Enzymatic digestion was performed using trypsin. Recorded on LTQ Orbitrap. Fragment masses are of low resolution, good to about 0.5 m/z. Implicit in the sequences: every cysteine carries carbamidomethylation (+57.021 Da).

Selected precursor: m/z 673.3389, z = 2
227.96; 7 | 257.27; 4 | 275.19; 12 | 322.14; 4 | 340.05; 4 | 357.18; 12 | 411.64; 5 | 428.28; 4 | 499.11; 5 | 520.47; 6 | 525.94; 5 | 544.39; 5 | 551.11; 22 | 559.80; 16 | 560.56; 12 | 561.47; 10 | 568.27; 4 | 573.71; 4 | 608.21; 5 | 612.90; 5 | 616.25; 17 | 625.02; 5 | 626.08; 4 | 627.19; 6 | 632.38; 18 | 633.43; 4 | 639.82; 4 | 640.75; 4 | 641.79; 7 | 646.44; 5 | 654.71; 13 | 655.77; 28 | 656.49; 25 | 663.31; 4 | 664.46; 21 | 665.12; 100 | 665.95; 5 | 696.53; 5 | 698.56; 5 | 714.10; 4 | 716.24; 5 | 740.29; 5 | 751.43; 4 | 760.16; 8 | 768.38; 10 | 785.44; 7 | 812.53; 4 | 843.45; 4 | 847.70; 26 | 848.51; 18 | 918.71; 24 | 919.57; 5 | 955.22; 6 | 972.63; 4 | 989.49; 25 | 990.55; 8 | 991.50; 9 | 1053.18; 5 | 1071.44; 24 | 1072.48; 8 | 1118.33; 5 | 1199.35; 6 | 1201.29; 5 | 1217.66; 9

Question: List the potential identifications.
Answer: NLEAASQAGNDKK - 99%

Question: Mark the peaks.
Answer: y2-H2O = 257.27; y2 = 275.19; b3 = 357.18; b4 = 428.28; y5-NH3 = 544.39; y11^2+ = 559.80; b6-H2O = 568.27; y12^2+ = 616.25; y6 = 632.38; y6 isotope = 633.43; precursor-H2O^2+ = 664.46; b8-NH3 = 768.38; b8 = 785.44; y10 = 989.49; y10 isotope = 990.55; b11 = 1071.44; b11 isotope = 1072.48

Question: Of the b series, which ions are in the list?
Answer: b3, b4, b8 and b11.

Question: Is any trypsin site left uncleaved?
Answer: 1 missed: after K12.

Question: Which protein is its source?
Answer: Karyopherin Kap123 (LEL_00309, A0A168JR29, Akanthomyces lecanii), residues 434 to 446.